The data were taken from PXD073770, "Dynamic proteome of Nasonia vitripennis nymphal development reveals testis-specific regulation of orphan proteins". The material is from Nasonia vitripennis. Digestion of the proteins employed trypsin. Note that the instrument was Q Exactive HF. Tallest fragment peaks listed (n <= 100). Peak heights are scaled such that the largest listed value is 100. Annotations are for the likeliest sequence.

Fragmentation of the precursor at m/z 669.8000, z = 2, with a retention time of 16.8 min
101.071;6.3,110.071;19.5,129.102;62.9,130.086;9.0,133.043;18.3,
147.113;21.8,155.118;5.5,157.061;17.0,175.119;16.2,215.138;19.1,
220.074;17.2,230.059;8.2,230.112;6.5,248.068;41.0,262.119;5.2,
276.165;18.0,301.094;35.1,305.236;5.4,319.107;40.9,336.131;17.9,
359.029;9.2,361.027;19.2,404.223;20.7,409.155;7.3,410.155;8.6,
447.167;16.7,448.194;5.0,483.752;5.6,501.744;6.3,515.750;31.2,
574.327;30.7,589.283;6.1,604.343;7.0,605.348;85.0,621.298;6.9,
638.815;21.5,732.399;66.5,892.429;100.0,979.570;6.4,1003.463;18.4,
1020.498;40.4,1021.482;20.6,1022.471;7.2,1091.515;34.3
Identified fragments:
175.12  y1+ +R
276.17  y2+ +T
404.22  y3+ +Q
574.33  y5+ +GI
732.40  y7+ +GT
892.43  y8+ +C[Carbamidomethyl]
1020.50  y9+ +Q
1091.52  y10+ +A
248.07  b2+ +C[Carbamidomethyl]S
319.11  b3+ +A
447.17  b4+ +Q
1003.46  y9-NH3+
501.74  y9-H2O++
230.06  b2-H2O+
301.09  b3-H2O+
133.04  a1+
220.07  a2+
230.11  QT internal
101.07  immonium Q
Sequence: C[Carbamidomethyl]SAQC[Carbamidomethyl]GTGIQTR [99%]
Modifications: carbamidomethylation on C1 and carbamidomethylation on C5 | Molecular formula: C50H87N19O20S2 | Calculated monoisotopic mass: 1337.5816 Da | Matched intensity: 56% | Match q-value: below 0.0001 | Measured neutral mass: 1337.585 Da